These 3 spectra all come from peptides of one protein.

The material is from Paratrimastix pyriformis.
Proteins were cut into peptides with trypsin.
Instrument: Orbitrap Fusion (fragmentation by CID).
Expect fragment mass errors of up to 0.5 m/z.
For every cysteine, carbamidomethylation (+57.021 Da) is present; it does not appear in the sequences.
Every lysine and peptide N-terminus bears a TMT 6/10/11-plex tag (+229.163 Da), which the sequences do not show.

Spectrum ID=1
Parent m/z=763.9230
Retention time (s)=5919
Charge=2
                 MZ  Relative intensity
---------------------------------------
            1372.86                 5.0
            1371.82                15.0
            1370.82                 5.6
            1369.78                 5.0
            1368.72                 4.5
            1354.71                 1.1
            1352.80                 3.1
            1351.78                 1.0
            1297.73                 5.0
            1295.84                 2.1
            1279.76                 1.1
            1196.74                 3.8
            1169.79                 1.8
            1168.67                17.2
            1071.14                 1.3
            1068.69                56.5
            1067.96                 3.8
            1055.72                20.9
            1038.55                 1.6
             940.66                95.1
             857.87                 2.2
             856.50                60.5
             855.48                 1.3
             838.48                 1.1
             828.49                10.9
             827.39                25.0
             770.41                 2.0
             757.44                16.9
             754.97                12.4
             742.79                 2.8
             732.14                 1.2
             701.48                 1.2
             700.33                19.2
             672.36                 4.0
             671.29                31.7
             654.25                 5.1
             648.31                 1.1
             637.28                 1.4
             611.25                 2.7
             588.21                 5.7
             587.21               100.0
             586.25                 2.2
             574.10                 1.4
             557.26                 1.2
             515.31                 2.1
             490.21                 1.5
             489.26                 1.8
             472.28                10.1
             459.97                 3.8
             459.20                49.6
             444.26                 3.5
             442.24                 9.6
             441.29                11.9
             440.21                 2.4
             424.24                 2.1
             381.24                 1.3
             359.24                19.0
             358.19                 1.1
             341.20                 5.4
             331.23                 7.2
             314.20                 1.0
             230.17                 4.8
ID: EIDIGVPDQVGR
Posterior probability: 99%
Alternatives: nothing close
Peak annotations: y4 (459.20); y6 (671.29); y8 (827.39); y9 (940.66); y10 (1055.72); y11 (1168.67); b1 (359.24); b2 (472.28); b3 (587.21); b4 (700.33); b5 (757.44); b6 (856.50); b8 (1068.69); b9 (1196.74); b10 (1295.84); b11 (1352.80); y4-H2O (441.29); y6-NH3 (654.25); a2 (444.26); parent-H2O(2+) (754.97); b3 isotope (588.21); b4 isotope (701.48); y8 isotope (828.49); y11 isotope (1169.79)

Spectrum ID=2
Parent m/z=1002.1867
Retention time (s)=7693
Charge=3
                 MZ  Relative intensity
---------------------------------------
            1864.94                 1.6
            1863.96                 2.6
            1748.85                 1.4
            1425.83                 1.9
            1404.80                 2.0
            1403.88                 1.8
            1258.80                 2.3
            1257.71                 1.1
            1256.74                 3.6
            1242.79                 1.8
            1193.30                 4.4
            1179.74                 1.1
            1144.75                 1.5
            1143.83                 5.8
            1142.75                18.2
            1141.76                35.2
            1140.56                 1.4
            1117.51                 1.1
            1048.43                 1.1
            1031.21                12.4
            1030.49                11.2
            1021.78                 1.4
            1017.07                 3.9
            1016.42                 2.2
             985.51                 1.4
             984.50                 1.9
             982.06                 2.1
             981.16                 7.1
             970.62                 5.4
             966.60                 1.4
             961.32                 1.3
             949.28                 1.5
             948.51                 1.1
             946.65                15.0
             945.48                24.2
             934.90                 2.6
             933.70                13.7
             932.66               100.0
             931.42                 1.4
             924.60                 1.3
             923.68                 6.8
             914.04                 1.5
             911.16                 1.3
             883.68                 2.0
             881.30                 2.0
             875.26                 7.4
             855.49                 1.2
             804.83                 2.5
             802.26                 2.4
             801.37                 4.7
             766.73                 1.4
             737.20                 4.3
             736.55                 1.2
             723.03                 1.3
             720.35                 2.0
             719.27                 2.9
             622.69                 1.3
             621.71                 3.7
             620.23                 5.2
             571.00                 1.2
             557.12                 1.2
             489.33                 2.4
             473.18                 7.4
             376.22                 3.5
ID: RELGPEAMETEEFDPVPEVMIK
Posterior probability: 99%
Alternatives: nothing close
Peak annotations: y1 (376.22); y2 (489.33); y3 (620.23); y4 (719.27); y6 (945.48); y6(2+) (473.18); y8 (1141.76); y9 (1256.74); b9(2+) (621.71); b11(2+) (737.20); b12(2+) (801.37); b13(2+) (875.26); b14 (1863.96); b14(2+) (932.66); b15(2+) (981.16); b16(2+) (1030.49); b19(2+) (1193.30); b20(2+) (1258.80); y8 isotope (1142.75); y9 isotope (1257.71); b14 isotope (1864.94)

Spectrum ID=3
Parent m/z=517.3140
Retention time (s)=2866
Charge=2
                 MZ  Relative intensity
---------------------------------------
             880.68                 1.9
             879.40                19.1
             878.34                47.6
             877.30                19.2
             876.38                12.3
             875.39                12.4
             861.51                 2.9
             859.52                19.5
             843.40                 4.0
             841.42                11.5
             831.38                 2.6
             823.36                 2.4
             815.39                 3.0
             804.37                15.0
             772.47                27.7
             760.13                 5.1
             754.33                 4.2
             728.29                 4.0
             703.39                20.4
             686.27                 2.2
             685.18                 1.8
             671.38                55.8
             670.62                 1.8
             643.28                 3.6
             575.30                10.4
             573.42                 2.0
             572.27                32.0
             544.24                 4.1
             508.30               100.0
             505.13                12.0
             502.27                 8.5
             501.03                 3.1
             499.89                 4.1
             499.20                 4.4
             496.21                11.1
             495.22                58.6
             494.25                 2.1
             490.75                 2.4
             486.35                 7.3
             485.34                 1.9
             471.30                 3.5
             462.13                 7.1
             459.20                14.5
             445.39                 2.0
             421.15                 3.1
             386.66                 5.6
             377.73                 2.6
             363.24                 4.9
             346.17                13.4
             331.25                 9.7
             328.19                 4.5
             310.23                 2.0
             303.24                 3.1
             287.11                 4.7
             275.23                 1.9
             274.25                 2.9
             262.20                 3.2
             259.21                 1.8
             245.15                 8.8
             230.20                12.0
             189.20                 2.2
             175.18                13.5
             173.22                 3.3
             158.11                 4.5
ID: TQLVTSR
Posterior probability: 99%
Alternatives: nothing close
Peak annotations: y1 (175.18); y2 (262.20); y3 (363.24); y5 (575.30); y6 (703.39); b1 (331.25); b2 (459.20); b3 (572.27); b4 (671.38); b5 (772.47); b6 (859.52); y1-NH3 (158.11); y2-NH3 (245.15); y3-NH3 (346.17); y6-NH3 (686.27); b6-H2O (841.42); a1 (303.24); parent-H2O(2+) (508.30); b3 isotope (573.42)

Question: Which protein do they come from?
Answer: Cell division control protein 48 E (PAPYR_6990, A0ABQ8UE22).

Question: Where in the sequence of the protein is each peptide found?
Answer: EIDIGVPDQVGR (432-443), RELGPEAMETEEFDPVPEVMIK (777-798), TQLVTSR (824-830).

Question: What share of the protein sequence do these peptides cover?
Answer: The peptides include 41 of the 864 residues of the protein (5%).